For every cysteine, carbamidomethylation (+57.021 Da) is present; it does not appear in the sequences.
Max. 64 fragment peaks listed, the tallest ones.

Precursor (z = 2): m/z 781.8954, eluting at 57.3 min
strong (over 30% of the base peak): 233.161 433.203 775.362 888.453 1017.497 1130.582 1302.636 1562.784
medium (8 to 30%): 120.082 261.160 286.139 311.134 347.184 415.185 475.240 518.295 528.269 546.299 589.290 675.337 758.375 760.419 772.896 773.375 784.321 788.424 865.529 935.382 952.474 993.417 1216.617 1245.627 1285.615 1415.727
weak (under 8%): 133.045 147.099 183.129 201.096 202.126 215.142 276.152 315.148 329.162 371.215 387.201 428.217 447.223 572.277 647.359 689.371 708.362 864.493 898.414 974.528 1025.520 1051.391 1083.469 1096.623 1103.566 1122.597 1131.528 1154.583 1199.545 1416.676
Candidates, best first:
1) FLGDIEIWNQAEK | 0.99
Mods: none
Formula: C72H107N17O22
Monoisotopic mass: 1561.7777 Da
Cleavages seen: 11 of 12
Residues the ladder does not order: N9-Q10
Fragment ions:
imm(F): 120.082
a(2): 233.161
b(2): 261.160
y(2): 276.152
int LGD: 286.139
int GDIE: 415.185
b(4): 433.203
a(5): 518.295
b(5): 546.299
y(5)-NH3: 572.277
y(5): 589.290
b(6): 675.337
y(12)++: 708.362
a(7): 760.419
p-H2O++: 772.896
p-NH3++: 773.375
y(6): 775.362
b(7): 788.424
y(7): 888.453
y(8): 1017.497
y(9): 1130.582
b(10): 1216.617
y(10): 1245.627
y(11)-NH3: 1285.615
y(11): 1302.636
y(12): 1415.727
b(12): 1416.676
p: 1562.784

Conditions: Proteins were digested with trypsin.